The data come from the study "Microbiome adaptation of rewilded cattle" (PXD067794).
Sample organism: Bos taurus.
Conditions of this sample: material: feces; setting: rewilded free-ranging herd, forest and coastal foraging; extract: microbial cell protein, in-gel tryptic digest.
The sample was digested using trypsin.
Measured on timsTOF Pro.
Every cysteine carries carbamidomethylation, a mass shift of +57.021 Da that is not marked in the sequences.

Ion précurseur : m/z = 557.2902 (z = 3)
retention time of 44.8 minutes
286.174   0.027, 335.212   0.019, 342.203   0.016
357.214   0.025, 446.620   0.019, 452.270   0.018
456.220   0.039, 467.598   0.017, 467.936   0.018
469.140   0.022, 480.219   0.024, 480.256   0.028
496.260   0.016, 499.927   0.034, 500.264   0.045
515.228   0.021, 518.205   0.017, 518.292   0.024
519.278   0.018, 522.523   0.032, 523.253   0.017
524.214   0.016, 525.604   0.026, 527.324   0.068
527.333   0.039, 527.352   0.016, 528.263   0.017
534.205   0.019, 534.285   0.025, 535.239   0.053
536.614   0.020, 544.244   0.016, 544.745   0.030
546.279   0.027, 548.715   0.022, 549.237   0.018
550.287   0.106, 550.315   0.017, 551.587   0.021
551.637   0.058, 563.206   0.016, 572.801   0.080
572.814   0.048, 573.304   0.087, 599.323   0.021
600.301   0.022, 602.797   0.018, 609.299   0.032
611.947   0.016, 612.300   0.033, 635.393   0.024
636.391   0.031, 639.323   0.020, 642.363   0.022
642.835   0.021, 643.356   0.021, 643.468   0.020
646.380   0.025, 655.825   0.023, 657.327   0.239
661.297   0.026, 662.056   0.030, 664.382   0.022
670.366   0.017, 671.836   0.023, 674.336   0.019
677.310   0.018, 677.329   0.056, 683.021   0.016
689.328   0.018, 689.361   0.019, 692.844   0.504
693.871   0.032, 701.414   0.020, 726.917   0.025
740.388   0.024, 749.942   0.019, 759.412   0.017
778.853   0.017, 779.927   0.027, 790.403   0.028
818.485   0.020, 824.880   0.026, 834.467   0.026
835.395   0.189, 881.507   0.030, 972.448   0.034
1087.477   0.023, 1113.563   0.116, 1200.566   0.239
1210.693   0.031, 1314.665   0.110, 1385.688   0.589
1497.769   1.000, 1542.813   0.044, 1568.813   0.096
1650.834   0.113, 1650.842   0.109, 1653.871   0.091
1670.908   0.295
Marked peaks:
y4	480.26
y5 +E	609.30
y7 +PE	835.40
y8 +H	972.45
y9 +D	1087.48
y9 2+	544.24
y10 +L	1200.57
y11 2+ +L	657.33
y12 2+ +A	692.84
y13 +L	1497.77
y13 3+	499.93
y14 +A	1568.81
b3 +TAL	286.17
b4 +A	357.21
b12 2+	677.33
y9-H2O 2+	535.24
y13-H2O 2+	740.39
internal LLD	342.20
y13 3+ 13C	500.26
Peptide matches:
* TALALLDHPEEYAAR, 99%
Modified residues: none | Formula: C74H116N20O24 | Theoretical neutral mass: 1668.8471 Da | Error: +1.0 ppm | Cleavages seen: 11 of 14